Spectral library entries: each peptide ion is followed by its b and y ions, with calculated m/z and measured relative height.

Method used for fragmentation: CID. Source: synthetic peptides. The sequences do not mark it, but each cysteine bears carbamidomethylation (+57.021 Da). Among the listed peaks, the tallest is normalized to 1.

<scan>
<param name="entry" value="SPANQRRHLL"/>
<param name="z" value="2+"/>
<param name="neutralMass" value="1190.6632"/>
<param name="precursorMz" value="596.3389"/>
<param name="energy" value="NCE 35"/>
<peak_mz>185.092 245.186 256.129 347.727 370.172 382.245 405.720 411.756 468.778 474.250 504.297 530.792 538.346 552.823 654.332 810.433 936.549 947.492 1104.638</peak_mz>
<abundance>0.051 0.154 0.038 0.026 0.026 0.359 0.154 0.090 0.077 0.474 0.064 1.000 0.192 0.269 0.154 0.385 0.038 0.026 0.013</abundance>
<label>"b2" "y2" "b3" "y5²⁺" "b4" "y3" "b7²⁺" "y6²⁺" "y7²⁺" "b8²⁺" "y8²⁺" "b9²⁺" "y4" "y9²⁺" "b6" "b7" "y7" "b8" "y9"</label>
</scan>

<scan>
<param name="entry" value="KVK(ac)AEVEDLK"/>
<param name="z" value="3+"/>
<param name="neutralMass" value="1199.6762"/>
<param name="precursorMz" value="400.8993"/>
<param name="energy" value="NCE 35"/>
<peak_mz>147.113 199.642 228.171 235.160 252.637 260.197 299.682 302.171 349.216 366.692 375.224 398.276 413.737 469.313 471.251 487.264 504.266 527.793 536.798 598.356 603.335 697.424 732.377</peak_mz>
<abundance>0.050 0.050 0.040 0.110 0.050 0.210 0.590 0.430 0.400 0.040 0.160 0.020 0.080 0.350 0.120 0.030 1.000 0.030 0.020 0.690 0.630 0.090 0.040</abundance>
<label>"y1" "b3²⁺" "b2" "b4²⁺" "y4²⁺" "y2" "b5²⁺" "y5²⁺" "b6²⁺" "y6²⁺" "y3" "b3" "b7²⁺" "b4" "b8²⁺" "y8²⁺" "y4" "b9²⁺" "y9²⁺" "b5" "y5" "b6" "y6"</label>
</scan>

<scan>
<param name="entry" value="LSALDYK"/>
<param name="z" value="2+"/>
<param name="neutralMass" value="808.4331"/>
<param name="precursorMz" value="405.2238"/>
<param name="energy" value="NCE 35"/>
<peak_mz>147.113 201.123 272.160 305.166 310.176 348.682 385.245 425.203 500.271 538.287 609.324 663.335 696.356</peak_mz>
<abundance>0.050 0.390 0.070 0.030 0.710 0.060 0.090 0.060 0.420 0.160 1.000 0.030 0.390</abundance>
<label>"y1" "b2" "b3" "y5²⁺" "y2" "y6²⁺" "b4" "y3" "b5" "y4" "y5" "b6" "y6"</label>
</scan>

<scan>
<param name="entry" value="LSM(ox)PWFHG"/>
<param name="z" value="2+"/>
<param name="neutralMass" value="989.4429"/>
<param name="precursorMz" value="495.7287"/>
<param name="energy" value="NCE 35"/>
<peak_mz>201.123 213.098 348.159 360.167 395.671 439.187 445.212 458.213 546.246 631.291 643.299 778.359 790.334 877.366</peak_mz>
<abundance>0.050 0.030 0.140 0.050 0.690 0.150 0.020 0.060 0.030 0.030 1.000 0.020 0.170 0.060</abundance>
<label>"b2" "y2" "b3" "y3" "y6²⁺" "y7²⁺" "b4" "b7²⁺" "y4" "b5" "y5" "b6" "y6" "y7"</label>
</scan>

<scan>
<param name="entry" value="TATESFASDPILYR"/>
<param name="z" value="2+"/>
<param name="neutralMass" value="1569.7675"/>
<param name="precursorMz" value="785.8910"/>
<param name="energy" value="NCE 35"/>
<peak_mz>274.140 338.182 403.182 451.266 490.214 564.350 584.803 637.283 649.325 661.403 699.849 708.320 776.430 795.352 863.462 910.379 934.499 1081.568 1120.516 1168.600 1233.600 1297.642 1396.663 1398.690</peak_mz>
<abundance>0.010 0.170 0.040 0.170 0.070 0.020 0.020 0.120 0.020 0.760 0.320 0.150 0.950 0.020 0.980 0.380 1.000 0.420 0.120 0.370 0.150 0.080 0.110 0.030</abundance>
<label>"b3" "y2" "b4" "y3" "b5" "y4" "y10²⁺" "b6" "y11²⁺" "y5" "y12²⁺" "b7" "y6" "b8" "y7" "b9" "y8" "y9" "b11" "y10" "b12" "y11" "b13" "y12"</label>
</scan>